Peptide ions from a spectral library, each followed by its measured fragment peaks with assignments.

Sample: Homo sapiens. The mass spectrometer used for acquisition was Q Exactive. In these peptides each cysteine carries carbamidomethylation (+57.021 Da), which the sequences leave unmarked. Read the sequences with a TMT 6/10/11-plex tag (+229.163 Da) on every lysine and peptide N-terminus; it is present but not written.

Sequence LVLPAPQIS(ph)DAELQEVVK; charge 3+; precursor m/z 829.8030
101.071 | 0.06 "immonium Q"; 102.055 | 0.09 "immonium E"; 115.087 | 0.14; 120.081 | 0.26
136.076 | 0.18; 138.055 | 0.10; 157.097 | 0.07; 167.082 | 0.14
169.097 | 0.06 "internal PA"; 169.133 | 0.07; 175.119 | 0.06; 181.097 | 0.07
183.149 | 0.15 "internal LP-CO"; 185.092 | 0.08; 195.076 | 0.07; 197.128 | 0.09
211.144 | 0.10 "internal LP"; 226.118 | 0.30 "internal PQ"; 230.170 | 0.44 "cleaved tag"; 241.082 | 0.08
242.150 | 0.07 "internal QI"; 248.180 | 0.08; 258.108 | 0.07 "internal QE"; 315.259 | 0.07 "a1"
343.254 | 0.25 "b1"; 376.275 | 1.00 "y1"; 442.322 | 0.28 "b2"; 456.338 | 0.14
463.307 | 0.06; 473.328 | 0.10; 475.344 | 0.58 "y2"; 523.252 | 0.10
555.407 | 0.52 "b3"; 574.413 | 0.27 "y3"; 695.501 | 0.07 "a5"; 703.455 | 0.17 "y4"
723.338 | 0.06; 723.496 | 0.55 "b5"; 831.513 | 0.08 "y5"; 948.606 | 0.09 "b7"
Probability: 99%